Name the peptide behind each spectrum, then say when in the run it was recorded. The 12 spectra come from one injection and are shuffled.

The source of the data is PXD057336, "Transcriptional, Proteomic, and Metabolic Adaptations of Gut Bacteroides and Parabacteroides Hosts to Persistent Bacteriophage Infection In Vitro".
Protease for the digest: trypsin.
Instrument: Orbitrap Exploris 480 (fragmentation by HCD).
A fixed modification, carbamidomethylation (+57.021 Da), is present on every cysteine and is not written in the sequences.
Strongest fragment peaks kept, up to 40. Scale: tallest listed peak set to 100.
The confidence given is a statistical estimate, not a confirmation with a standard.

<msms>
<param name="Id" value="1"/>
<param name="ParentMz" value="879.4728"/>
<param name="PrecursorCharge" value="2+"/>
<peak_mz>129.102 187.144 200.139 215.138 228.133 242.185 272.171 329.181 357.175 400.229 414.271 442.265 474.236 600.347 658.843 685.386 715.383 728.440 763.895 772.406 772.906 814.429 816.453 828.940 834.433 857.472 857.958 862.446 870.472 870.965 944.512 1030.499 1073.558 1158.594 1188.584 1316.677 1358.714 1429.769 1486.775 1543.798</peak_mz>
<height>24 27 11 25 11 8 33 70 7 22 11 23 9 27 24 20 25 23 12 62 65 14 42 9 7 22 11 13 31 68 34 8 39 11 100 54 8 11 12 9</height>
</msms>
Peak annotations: 187.144 [a2] | 200.139 [int(LN-CO)] | 215.138 [b2] | 228.133 [int(LN)] | 242.185 [int(LK)] | 272.171 [y2] | 329.181 [b3] | 400.229 [y3] | 414.271 [a4] | 442.265 [b4] | 600.347 [y5] | 658.843 [y11++] | 685.386 [b6] | 715.383 [y12++] | 728.440 [y6] | 763.895 [y13-NH3++] | 772.406 [y13++] | 772.906 [y13++ 13C] | 814.429 [b7] | 828.940 [y14++] | 870.472 [precursor-H2O++] | 870.965 [precursor-NH3++] | 944.512 [y8] | 1030.499 [b9] | 1073.558 [y9] | 1158.594 [b10] | 1188.584 [y10] | 1316.677 [y11] | 1358.714 [b12] | 1429.769 [y12] | 1486.775 [b13] | 1543.798 [y13]
Possible sequences: {"TLNLKDESEKSIQPR": 0.99}
RT (min): 43.9

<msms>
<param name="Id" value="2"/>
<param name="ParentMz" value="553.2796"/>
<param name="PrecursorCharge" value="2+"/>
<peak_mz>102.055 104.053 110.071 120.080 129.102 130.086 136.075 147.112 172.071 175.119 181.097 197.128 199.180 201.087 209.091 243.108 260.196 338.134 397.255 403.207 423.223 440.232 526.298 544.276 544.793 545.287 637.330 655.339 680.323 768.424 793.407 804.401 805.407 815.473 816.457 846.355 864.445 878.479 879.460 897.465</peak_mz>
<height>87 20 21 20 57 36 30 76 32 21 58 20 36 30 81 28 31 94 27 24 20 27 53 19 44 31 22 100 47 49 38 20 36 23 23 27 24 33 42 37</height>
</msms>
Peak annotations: 102.055 [imm. E] | 110.071 [imm. H] | 129.102 [y1-H2O] | 130.086 [y1-NH3] | 147.112 [y1] | 181.097 [a2] | 209.091 [b2] | 260.196 [y2] | 338.134 [b3] | 397.255 [y3] | 440.232 [y7-H2O++] | 526.298 [y4] | 544.276 [precursor-H2O++] | 637.330 [y5-H2O] | 655.339 [y5] | 768.424 [y6] | 846.355 [b7] | 879.460 [y7-H2O] | 897.465 [y7]
Possible sequences: {"[Gln->pyro-Glu]-QPELEEHIK": 0.99}
Further peaks fit a co-eluting peptide: GNAAIAEEFGK [z=2] - 172.071 [b2] | 243.108 [b3] | 680.323 [y6] | 793.407 [y7] | 864.445 [y8]
RT (min): 52.6

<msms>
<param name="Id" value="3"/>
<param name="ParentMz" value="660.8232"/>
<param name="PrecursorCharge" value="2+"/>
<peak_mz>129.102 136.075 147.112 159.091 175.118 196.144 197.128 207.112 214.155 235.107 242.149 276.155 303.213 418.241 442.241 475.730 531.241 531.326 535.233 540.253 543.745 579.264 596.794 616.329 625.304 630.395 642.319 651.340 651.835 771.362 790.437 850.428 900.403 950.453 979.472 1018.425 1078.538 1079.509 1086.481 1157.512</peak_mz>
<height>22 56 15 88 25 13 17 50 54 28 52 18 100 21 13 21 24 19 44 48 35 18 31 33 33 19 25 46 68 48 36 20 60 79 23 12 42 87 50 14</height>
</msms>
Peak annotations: 175.118 [y1] | 214.155 [a3] | 242.149 [b3] | 303.213 [y2] | 418.241 [y3] | 475.730 [y7++] | 531.241 [y8-H2O++] | 531.326 [y4] | 540.253 [y8++] | 596.794 [y9++] | 625.304 [y10++] | 630.395 [y5] | 950.453 [y7] | 1018.425 [b9] | 1079.509 [y8]
Possible sequences: {"AGIECCVIDKR": 0.99}
Further peaks fit a co-eluting peptide: YAWEEAEHASK [z=2] - 147.112 [y1] | 235.107 [b2] | 442.241 [y4] | 642.319 [y6] | 771.362 [y7] | 900.403 [y8] | 1086.481 [y9]
RT (min): 43.7

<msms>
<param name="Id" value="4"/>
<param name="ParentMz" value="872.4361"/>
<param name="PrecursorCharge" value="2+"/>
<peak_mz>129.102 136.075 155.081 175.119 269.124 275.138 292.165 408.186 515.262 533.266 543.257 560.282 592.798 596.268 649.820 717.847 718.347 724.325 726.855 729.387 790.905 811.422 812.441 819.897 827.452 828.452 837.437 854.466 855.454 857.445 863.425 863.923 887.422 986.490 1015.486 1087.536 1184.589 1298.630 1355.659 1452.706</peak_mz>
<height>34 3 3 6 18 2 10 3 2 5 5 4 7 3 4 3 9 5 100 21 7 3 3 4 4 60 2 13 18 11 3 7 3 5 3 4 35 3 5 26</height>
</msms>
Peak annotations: 136.075 [imm. Y] | 155.081 [int(PG)] | 175.119 [y1] | 269.124 [int(PGN)] | 275.138 [b2-NH3] | 292.165 [b2] | 515.262 [y4-H2O] | 533.266 [y4] | 543.257 [b5-NH3] | 560.282 [b5] | 592.798 [y10++] | 596.268 [int(PGNPTE)] | 649.820 [y11++] | 717.847 [y13-H2O++] | 718.347 [y13-NH3++] | 726.855 [y13++] | 729.387 [y6] | 790.905 [y14++] | 857.445 [y7] | 863.425 [precursor-H2O++] | 863.923 [precursor-NH3++] | 887.422 [b8] | 986.490 [y8] | 1015.486 [b9] | 1087.536 [y9] | 1184.589 [y10] | 1298.630 [y11] | 1355.659 [y12] | 1452.706 [y13]
Possible sequences: {"YKPGNPTEQPVTQER": 0.99}
RT (min): 38.6

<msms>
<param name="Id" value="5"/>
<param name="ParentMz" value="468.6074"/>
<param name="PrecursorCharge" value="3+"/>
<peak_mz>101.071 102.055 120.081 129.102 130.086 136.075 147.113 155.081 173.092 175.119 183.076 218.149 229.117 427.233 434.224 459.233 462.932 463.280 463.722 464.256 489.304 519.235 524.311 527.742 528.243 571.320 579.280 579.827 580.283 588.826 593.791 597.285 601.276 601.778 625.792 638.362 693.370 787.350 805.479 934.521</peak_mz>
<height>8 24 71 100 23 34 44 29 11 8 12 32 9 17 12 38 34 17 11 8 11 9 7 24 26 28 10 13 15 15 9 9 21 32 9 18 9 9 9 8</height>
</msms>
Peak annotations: 102.055 [imm. E] | 129.102 [y1-H2O] | 130.086 [y1-NH3] | 147.113 [y1] | 218.149 [y2] | 462.932 [precursor-NH3+++] | 489.304 [y5] | 524.311 [y10++] | 579.827 [y11-H2O++] | 588.826 [y11++] | 638.362 [y12++] | 805.479 [y8] | 934.521 [y9]
Possible sequences: {"KVEIETSKASIAK": 0.99}
RT (min): 37.7

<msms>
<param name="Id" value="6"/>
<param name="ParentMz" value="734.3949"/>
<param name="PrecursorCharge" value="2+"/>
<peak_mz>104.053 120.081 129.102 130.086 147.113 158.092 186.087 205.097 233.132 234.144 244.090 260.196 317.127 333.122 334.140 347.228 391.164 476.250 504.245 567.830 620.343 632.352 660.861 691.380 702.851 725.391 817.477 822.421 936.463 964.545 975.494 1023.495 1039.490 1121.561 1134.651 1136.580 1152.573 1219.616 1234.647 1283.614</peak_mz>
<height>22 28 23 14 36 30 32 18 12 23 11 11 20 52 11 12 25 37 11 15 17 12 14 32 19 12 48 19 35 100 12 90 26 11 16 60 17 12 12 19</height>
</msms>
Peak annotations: 120.081 [imm. F] | 129.102 [y1-H2O] | 130.086 [y1-NH3] | 147.113 [y1] | 205.097 [b2] | 234.144 [y2] | 244.090 [int(GEG)] | 334.140 [b3] | 347.228 [y3] | 391.164 [b4] | 476.250 [a5] | 504.245 [b5] | 567.830 [y11++] | 632.352 [y12++] | 660.861 [y13++] | 725.391 [precursor-H2O++] | 817.477 [y8] | 964.545 [y9] | 1121.561 [b11] | 1134.651 [y11] | 1234.647 [b12]
Possible sequences: {"FGEGIFGADKVLSK": 0.99}
Further peaks fit a co-eluting peptide: NAM[Oxidation]LSNMACSLIK [z=2] - 186.087 [b2] | 260.196 [y2] | 333.122 [b3] | 620.343 [y5] | 691.380 [y6] | 822.421 [y7] | 936.463 [y8] | 1023.495 [y9] | 1136.580 [y10] | 1283.614 [y11]
RT (min): 72.6

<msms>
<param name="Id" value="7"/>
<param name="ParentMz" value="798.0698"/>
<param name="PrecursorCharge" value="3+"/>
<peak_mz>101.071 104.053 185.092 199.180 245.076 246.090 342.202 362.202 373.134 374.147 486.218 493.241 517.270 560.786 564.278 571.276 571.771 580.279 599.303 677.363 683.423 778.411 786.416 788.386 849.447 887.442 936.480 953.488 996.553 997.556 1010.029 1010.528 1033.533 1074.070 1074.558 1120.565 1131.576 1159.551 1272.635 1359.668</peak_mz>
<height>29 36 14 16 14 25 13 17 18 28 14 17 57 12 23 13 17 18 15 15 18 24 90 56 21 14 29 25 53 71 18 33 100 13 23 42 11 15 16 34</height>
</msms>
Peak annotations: 101.071 [imm. Q] | 104.053 [imm. M] | 185.092 [int(SP)] | 246.090 [b2] | 362.202 [y3] | 374.147 [b3] | 493.241 [y4] | 517.270 [y10++] | 560.786 [y11++] | 564.278 [y5] | 571.276 [b10-H2O++] | 571.771 [b10-NH3++] | 580.279 [b10++] | 677.363 [y6] | 778.411 [y7] | 849.447 [y8] | 936.480 [y9] | 953.488 [y18++] | 1010.029 [y19++] | 1010.528 [y19++ 13C] | 1033.533 [y10] | 1120.565 [y11] | 1159.551 [b10] | 1272.635 [b11] | 1359.668 [b12]
Possible sequences: {"MNQLSDRLNSLSPSATLAMSQK": 0.99}
Further peaks fit a co-eluting peptide: LLDEQPIPPMTNVK [z=2] - 342.202 [b3] | 599.303 [b5] | 786.416 [y7] | 996.553 [y9]
RT (min): 74.0

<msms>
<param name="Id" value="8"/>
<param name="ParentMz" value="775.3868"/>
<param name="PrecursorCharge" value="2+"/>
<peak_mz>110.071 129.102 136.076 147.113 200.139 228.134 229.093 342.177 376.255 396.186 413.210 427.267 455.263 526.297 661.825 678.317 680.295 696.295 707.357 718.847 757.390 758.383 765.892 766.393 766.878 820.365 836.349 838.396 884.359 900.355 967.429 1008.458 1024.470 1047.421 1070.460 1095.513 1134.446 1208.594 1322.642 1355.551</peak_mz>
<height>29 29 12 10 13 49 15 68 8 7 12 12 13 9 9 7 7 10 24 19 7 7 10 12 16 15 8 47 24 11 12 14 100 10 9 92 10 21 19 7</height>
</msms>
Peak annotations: 129.102 [y1-H2O] | 147.113 [y1] | 200.139 [a2] | 228.134 [b2] | 229.093 [int(NN)] | 342.177 [b3] | 376.255 [y3] | 427.267 [a4] | 455.263 [b4] | 526.297 [b5] | 661.825 [y11++] | 707.357 [y6] | 718.847 [y12++] | 766.878 [precursor-NH3++] | 838.396 [y7] | 1024.470 [y8] | 1095.513 [y9] | 1208.594 [y10] | 1322.642 [y11]
Possible sequences: {"INNLAWMSDETKK": 0.99}
Further peaks fit a co-eluting peptide: TLHPDNM[Oxidation]AAGPASYGMTDTM[Oxidation]GR [z=3] - 678.317 [b6] | 696.295 [y6] | 884.359 [y8] | 967.429 [b9] | 1047.421 [y9]
RT (min): 55.1

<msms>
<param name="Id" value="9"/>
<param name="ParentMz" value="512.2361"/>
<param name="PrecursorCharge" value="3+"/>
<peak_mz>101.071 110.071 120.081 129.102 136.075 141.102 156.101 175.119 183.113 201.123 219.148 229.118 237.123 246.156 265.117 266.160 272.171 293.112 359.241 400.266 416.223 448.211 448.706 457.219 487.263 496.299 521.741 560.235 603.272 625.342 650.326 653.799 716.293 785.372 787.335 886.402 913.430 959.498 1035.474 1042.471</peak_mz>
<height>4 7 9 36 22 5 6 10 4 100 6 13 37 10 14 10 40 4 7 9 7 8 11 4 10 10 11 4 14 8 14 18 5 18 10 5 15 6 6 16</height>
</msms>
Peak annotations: 101.071 [imm. Q] | 110.071 [imm. H] | 136.075 [imm. Y] | 175.119 [y1] | 201.123 [a2] | 229.118 [b2] | 237.123 [int(TY-CO)] | 246.156 [y2] | 265.117 [int(TY)] | 293.112 [int(YE)] | 359.241 [y3] | 448.211 [y7-H2O++] | 448.706 [y7-NH3++] | 457.219 [y7++] | 496.299 [y4] | 521.741 [y8++] | 603.272 [y9++] | 625.342 [y5] | 653.799 [y10++] | 785.372 [y6] | 913.430 [y7] | 1042.471 [y8]
Possible sequences: {"DITYEQCEHLAR": 0.99}
Further peaks fit a co-eluting peptide: HFDGTTGAVYASPGR [z=3] - 416.223 [y4] | 487.263 [y5] | 650.326 [y6] | 787.335 [b8] | 886.402 [b9]
RT (min): 47.0

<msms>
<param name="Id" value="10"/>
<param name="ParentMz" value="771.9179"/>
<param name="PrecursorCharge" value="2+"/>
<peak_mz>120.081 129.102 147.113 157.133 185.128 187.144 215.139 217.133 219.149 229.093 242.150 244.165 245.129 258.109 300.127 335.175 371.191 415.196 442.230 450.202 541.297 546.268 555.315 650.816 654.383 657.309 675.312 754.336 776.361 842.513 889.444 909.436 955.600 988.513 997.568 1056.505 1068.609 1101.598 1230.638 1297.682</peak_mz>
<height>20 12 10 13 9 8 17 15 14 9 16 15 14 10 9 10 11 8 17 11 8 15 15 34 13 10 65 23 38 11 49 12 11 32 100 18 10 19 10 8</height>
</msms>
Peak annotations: 129.102 [y1-H2O] | 147.113 [y1] | 157.133 [a2] | 185.128 [b2] | 187.144 [int(LT-CO)] | 215.139 [int(LT)] | 242.150 [b3] | 258.109 [int(GAE)] | 335.175 [y3] | 371.191 [int(LGAE)] | 442.230 [b5] | 450.202 [y4] | 555.315 [b6] | 654.383 [b7] | 657.309 [y7-H2O] | 675.312 [y7] | 776.361 [y8] | 889.444 [y9] | 988.513 [y10] | 1101.598 [y11] | 1230.638 [y12]
Possible sequences: {"ALGAELVLTPGADGMK": 0.90}
RT (min): 84.6

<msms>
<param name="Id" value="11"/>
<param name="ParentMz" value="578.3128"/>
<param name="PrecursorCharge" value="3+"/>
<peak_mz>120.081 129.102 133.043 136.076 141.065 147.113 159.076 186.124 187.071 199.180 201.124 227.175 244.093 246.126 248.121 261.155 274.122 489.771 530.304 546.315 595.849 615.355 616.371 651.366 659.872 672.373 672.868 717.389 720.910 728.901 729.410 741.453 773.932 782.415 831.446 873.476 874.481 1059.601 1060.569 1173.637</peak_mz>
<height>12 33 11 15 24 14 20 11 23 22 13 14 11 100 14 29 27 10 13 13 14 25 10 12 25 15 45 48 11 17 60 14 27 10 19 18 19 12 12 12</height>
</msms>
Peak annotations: 129.102 [y1-H2O] | 136.076 [imm. Y] | 147.113 [y1] | 159.076 [a2] | 187.071 [b2] | 261.155 [y2] | 489.771 [y8++] | 546.315 [y9++] | 595.849 [y10++] | 651.366 [y11-NH3++] | 659.872 [y11++] | 717.389 [y12++] | 773.932 [y13++] | 831.446 [y14++]
Possible sequences: {"ADLDQVLGRDYLINK": 0.99}
RT (min): 78.3

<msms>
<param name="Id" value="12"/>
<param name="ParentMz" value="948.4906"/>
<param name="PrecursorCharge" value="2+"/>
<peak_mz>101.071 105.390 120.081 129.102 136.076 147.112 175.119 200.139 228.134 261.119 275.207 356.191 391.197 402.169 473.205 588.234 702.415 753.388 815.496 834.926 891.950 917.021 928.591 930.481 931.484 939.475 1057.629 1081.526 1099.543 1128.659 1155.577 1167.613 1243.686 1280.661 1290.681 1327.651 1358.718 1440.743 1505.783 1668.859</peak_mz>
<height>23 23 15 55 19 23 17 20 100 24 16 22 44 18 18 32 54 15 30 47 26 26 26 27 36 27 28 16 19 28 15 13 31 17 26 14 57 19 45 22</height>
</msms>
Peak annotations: 101.071 [imm. Q] | 120.081 [imm. F] | 129.102 [y1-H2O] | 136.076 [imm. Y] | 147.112 [y1] | 200.139 [a2] | 228.134 [b2] | 275.207 [y2] | 391.197 [b3] | 702.415 [y6] | 753.388 [y13++] | 815.496 [y7] | 834.926 [y14++] | 891.950 [y15++] | 928.591 [y8] | 939.475 [precursor-H2O++] | 1057.629 [y9] | 1128.659 [y10] | 1243.686 [y11] | 1358.718 [y12] | 1505.783 [y13] | 1668.859 [y14]
Possible sequences: {"INYFDDAELIAEQVKK": 0.99}
RT (min): 89.0